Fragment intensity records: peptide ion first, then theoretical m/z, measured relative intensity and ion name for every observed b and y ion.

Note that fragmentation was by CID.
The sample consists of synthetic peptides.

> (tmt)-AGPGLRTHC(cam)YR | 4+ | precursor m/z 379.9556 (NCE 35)
175.119 = 9 = y1
249.610 = 24 = y3++
301.207 = 5 = b1
318.140 = 5 = y4++
335.840 = 6 = y7+++
338.182 = 25 = y2
340.536 = 31 = b8+++
354.847 = 1 = y8+++
358.229 = 77 = b2
368.663 = 11 = y5++
387.198 = 15 = y9+++
391.248 = 9 = b6++
393.880 = 9 = b9+++
406.205 = 6 = y10+++
441.772 = 25 = b7++
446.714 = 15 = y6++
448.234 = 3 = b10+++
455.282 = 5 = b3
498.213 = 60 = y3
503.256 = 25 = y7++
510.301 = 43 = b8++
512.303 = 12 = b4
531.767 = 100 = y8++
580.293 = 5 = y9++
590.316 = 1 = b9++
608.804 = 7 = y10++
736.320 = 1 = y5

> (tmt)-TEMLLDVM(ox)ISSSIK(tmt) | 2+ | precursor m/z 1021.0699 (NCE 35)
376.276 = 33 = y1
460.260 = 17 = b2
489.360 = 17 = y2
576.392 = 8 = y3
591.301 = 25 = b3
663.424 = 17 = y4
704.385 = 33 = b4
750.456 = 33 = y5
817.469 = 33 = b5
863.540 = 17 = y6
932.496 = 100 = b6
1031.564 = 25 = b7
1109.644 = 33 = y8
1178.600 = 8 = b8
1224.671 = 17 = y9
1291.684 = 8 = b9
1337.755 = 8 = y10

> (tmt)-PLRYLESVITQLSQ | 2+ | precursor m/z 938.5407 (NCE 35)
347.193 = 1 = y3
475.251 = 2 = y4
544.819 = 5 = b7++
576.299 = 3 = y5
594.353 = 6 = b8++
650.895 = 15 = b9++
689.383 = 3 = y6
759.471 = 5 = b4
765.448 = 38 = b11++
775.433 = 4 = y13++
788.451 = 5 = y7
821.990 = 56 = b12++
865.506 = 100 = b13++
872.556 = 7 = b5
875.483 = 5 = y8
1001.598 = 5 = b6
1088.630 = 6 = b7
1117.610 = 2 = y10
1187.699 = 19 = b8
1300.783 = 15 = b9
1401.830 = 3 = b10
1436.774 = 2 = y12
1529.889 = 4 = b11
1549.858 = 1 = y13
1642.973 = 3 = b12
1730.005 = 3 = b13

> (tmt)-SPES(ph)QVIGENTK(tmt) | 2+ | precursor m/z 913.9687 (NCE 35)
317.202 = 29 = b1
376.276 = 25 = y1
414.255 = 7 = b2
477.323 = 18 = y2
543.298 = 26 = b3
591.366 = 44 = y3
707.345 = 61 = y10++
710.296 = 2 = b4
720.409 = 12 = y4
755.871 = 19 = y11++
777.430 = 100 = y5
838.355 = 3 = b5
890.514 = 62 = y6
937.423 = 22 = b6
989.583 = 28 = y7
1050.507 = 42 = b7
1107.528 = 9 = b8
1117.641 = 46 = y8
1236.571 = 17 = b9
1284.640 = 15 = y9
1350.614 = 5 = b10
1413.682 = 18 = y10
1451.662 = 1 = b11
1510.735 = 34 = y11

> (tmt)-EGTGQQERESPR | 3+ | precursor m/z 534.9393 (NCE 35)
175.119 = 11 = y1
272.172 = 11 = y2
322.677 = 33 = y5++
359.213 = 46 = b1
387.199 = 2 = y6++
416.234 = 11 = b2
451.228 = 4 = y7++
488.246 = 23 = y4
515.257 = 10 = y8++
517.282 = 44 = b3
543.768 = 6 = y9++
558.286 = 21 = b8++
574.303 = 23 = b4
594.292 = 4 = y10++
622.807 = 100 = b9++
644.347 = 11 = y5
666.323 = 57 = b10++
702.362 = 28 = b5
714.849 = 22 = b11++
830.421 = 7 = b6
959.463 = 12 = b7

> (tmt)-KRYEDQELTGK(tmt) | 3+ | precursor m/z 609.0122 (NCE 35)
188.642 = 2 = y1++
257.687 = 3 = b2++
358.265 = 2 = b1
376.276 = 16 = y1
403.740 = 10 = b4++
433.297 = 14 = y2
452.769 = 6 = y6++
461.253 = 100 = b5++
510.282 = 3 = y7++
514.366 = 4 = b2
525.282 = 7 = b6++
534.345 = 22 = y3
574.803 = 7 = y8++
589.804 = 35 = b7++
646.346 = 11 = b8++
647.429 = 17 = y4
656.335 = 2 = y9++
677.430 = 3 = b3
696.870 = 4 = b9++
725.380 = 4 = b10++
734.386 = 4 = y10++
776.472 = 8 = y5
806.472 = 3 = b4
904.530 = 33 = y6
921.499 = 3 = b5
1019.557 = 3 = y7

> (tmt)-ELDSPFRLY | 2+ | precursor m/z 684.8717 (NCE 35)
295.165 = 1 = y2
359.213 = 8 = b1
451.266 = 2 = y3
472.297 = 5 = b2
537.793 = 34 = b7++
587.324 = 100 = b3
594.335 = 27 = b8++
674.356 = 8 = b4
695.388 = 4 = y5
782.420 = 94 = y6
897.446 = 4 = y7
918.477 = 5 = b6
1010.531 = 6 = y8

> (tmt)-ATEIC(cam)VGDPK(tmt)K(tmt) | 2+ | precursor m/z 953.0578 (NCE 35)
376.276 = 4 = y1
402.255 = 2 = b2
531.298 = 7 = b3
644.382 = 5 = b4
687.913 = 1 = y8++
733.534 = 1 = y2
765.424 = 2 = b10++
802.958 = 1 = y10++
804.412 = 5 = b5
830.586 = 100 = y3
903.481 = 7 = b6
960.502 = 1 = b7
1002.635 = 4 = y5
1075.529 = 81 = b8
1101.703 = 2 = y6
1261.734 = 4 = y7
1374.818 = 2 = y8
1529.840 = 1 = b10